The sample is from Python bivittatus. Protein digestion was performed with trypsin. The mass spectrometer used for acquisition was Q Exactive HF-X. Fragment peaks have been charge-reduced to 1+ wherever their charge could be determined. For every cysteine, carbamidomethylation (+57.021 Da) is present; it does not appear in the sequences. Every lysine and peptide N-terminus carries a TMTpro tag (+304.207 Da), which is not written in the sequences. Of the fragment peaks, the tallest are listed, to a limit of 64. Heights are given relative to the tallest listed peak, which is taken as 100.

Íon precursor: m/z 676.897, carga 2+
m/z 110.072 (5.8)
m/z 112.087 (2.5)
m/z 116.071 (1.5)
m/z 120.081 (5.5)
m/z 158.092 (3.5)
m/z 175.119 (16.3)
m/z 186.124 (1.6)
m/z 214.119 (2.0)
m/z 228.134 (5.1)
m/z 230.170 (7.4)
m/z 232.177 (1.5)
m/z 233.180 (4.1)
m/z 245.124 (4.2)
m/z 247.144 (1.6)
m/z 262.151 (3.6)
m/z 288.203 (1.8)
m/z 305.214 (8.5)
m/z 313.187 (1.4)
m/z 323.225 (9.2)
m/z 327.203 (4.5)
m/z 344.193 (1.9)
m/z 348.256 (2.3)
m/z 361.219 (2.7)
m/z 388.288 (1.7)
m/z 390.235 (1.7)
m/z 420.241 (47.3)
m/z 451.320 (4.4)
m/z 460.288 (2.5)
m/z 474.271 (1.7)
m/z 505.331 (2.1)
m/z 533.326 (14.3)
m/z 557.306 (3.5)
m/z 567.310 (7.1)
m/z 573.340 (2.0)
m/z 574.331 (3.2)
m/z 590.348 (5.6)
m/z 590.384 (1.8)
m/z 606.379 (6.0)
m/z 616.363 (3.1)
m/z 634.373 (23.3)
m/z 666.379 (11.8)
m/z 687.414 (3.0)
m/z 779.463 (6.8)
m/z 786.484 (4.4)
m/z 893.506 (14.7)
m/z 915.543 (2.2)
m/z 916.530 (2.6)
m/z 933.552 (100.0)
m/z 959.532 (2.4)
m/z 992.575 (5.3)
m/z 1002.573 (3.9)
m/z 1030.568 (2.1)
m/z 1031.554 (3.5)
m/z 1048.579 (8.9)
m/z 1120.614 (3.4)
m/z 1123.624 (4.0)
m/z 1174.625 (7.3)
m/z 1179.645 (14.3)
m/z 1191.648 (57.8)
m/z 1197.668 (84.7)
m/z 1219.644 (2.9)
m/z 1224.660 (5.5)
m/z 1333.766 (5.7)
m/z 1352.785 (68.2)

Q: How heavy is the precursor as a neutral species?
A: 1351.779 Da, found by subtracting 1.00728 from the m/z and multiplying the difference by 2.

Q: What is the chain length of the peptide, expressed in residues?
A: Number of residues: 9.

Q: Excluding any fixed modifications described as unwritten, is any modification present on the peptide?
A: Yes, it is modified: deamidation on N1.

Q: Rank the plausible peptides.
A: N[+0.9840]FVINVVSR (99%)

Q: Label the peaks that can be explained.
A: {"112.087": "imm R-NH3", "120.081": "imm F", "158.092": "y1-NH3", "175.119": "y1", "245.124": "y2-NH3", "262.151": "y2", "305.214": "tag ion", "313.187": "int. NVV", "327.203": "int. VIN", "344.193": "y3-NH3", "361.219": "y3", "420.241": "b1", "460.288": "y4", "474.271": "int. FVIN", "557.306": "y5-NH3", "567.310": "b2", "574.331": "y5", "666.379": "b3", "687.414": "y6", "779.463": "b4", "786.484": "y7", "893.506": "b5", "915.543": "y8-H2O", "916.530": "y8-NH3", "933.552": "y8", "992.575": "b6", "1352.785": "p"}

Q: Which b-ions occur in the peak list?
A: b1, b2, b3, b4, b5 and b6.

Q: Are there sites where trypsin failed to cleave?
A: No site was missed.